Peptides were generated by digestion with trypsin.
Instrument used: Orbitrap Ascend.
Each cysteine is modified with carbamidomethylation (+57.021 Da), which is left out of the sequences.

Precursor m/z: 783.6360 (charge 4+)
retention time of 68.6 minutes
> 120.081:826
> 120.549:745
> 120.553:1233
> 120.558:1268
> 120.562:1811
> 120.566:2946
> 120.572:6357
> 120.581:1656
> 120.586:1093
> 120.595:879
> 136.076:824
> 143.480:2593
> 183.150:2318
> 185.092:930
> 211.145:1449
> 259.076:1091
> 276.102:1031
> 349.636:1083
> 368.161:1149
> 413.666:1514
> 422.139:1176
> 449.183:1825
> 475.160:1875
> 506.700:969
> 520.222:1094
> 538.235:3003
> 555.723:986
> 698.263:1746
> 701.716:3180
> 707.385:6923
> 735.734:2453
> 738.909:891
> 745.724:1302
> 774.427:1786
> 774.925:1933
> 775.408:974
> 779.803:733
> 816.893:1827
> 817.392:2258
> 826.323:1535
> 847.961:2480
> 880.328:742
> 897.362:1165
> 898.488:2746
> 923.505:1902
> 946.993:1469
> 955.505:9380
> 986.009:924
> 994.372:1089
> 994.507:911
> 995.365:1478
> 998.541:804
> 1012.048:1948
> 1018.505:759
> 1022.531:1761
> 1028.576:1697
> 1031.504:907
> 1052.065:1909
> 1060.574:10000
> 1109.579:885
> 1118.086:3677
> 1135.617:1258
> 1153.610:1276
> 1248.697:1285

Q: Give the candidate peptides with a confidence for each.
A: QM[Oxidation]YVCQADPINTFAEVLISDLREKM[Oxidation]K
Match confidence: 99%

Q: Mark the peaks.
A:
* 120.081 = F immonium
* 136.076 = Y immonium
* 183.150 = PI-28 internal
* 211.145 = PI internal
* 259.076 = b(2)-17
* 276.102 = b(2)
* 422.139 = b(3)-17
* 475.160 = CQAD internal
* 520.222 = b(4)-18
* 538.235 = b(4)
* 698.263 = b(5)
* 707.385 = y(5)
* 738.909 = y(12)^2
* 745.724 = y(19)^3
* 774.427 = y(13)^2
* 774.925 = y(13)^2 13C
* 826.323 = b(6)
* 847.961 = y(14)^2
* 880.328 = b(7)-17
* 897.362 = b(7)
* 898.488 = y(15)^2
* 923.505 = y(16)-64^2
* 946.993 = y(16)-17^2
* 955.505 = y(16)^2
* 994.372 = b(8)-18
* 995.365 = b(8)-17
* 1012.048 = y(17)^2
* 1022.531 = y(8)
* 1028.576 = y(18)-64^2
* 1052.065 = y(18)-17^2
* 1060.574 = y(18)^2
* 1109.579 = y(19)-17^2
* 1118.086 = y(19)^2
* 1135.617 = y(9)
* 1153.610 = y(20)^2
* 1248.697 = y(10)

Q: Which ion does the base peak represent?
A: That peak, m/z 1060.574, is y(18)^2: the last 18 residues (PINTFAEVLISDLREKMK), charge 2+.

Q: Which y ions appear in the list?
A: y5, y8, y9, y10, y12, y13, y14, y15, y16, y17, y18, y19 and y20.

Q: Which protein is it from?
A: Condensin complex subunit capg-1 (capg-1, G5EFJ4), residues 444 to 469.